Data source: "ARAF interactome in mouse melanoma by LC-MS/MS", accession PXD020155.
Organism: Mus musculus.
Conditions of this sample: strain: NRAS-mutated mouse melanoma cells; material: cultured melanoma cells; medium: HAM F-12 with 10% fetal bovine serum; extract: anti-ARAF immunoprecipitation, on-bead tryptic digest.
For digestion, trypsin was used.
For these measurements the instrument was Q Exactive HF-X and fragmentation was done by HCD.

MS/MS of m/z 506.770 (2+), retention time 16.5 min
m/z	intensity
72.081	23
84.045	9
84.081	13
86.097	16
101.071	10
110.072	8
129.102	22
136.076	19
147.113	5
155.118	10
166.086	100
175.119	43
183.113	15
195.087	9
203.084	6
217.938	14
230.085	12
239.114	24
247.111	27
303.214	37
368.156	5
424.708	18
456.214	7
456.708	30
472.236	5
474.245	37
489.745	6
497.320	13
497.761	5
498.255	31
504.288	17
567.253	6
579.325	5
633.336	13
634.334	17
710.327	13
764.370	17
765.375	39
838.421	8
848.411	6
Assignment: YNRFEKR
Assignment confidence: 90%
Modifications: none
Elemental formula: C45H69N15O12
Calculated mass: 1011.5250 Da
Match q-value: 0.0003
Order taken from the database: Y1-R3, F4-E5
Peak assignments: {"84.045": "Imm-E-H2O", "84.081": "Imm-K-NH3", "136.076": "Imm-Y", "175.119": "y1+", "303.214": "y2+", "497.761": "p-H2O++", "498.255": "p-NH3++", "579.325": "y4+", "710.327": "b5+", "838.421": "b6+"}